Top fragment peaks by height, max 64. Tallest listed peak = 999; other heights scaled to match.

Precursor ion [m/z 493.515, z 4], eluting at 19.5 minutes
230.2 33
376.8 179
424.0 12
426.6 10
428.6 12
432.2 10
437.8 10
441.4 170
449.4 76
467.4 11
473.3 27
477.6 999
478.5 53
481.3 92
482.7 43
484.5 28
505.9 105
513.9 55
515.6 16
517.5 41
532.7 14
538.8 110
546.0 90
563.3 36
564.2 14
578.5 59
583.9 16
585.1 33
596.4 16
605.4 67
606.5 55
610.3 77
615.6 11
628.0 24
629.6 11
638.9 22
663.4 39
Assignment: [+229.1629]-RLM[+15.9949]AEDEEGYRK[+229.1629]
ID confidence: 0.99
Modified residues: a TMT 6/10/11-plex tag on the N-terminus, oxidation on M3 and a TMT 6/10/11-plex tag on K12 | Intensity explained: 31% | Cleavages seen: 7 of 11 | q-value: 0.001
Fragment assignments:
- y4++, 376.8
- y5++, 441.4
- b6++ or b2-H2O, 481.3
- y6++, 505.9
- b7++, 546.0
- y7++, 563.3
- b8++, 610.3
- y8++, 628.0
- b9++, 638.9
- y9++, 663.4

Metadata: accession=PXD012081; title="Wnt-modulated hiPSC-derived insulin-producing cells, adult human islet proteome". The sample was taken from Homo sapiens. Conditions of this sample: run type: fraction series; material: hiPSC-derived pancreatic endocrine cells and adult pancreatic islets (mixed in TMT pool); extract: basic pH reversed-phase peptide fraction. Peptides were produced with trypsin as the protease. How were the spectra acquired? On Orbitrap Fusion, using CID. Fragment tolerance: 0.5 m/z.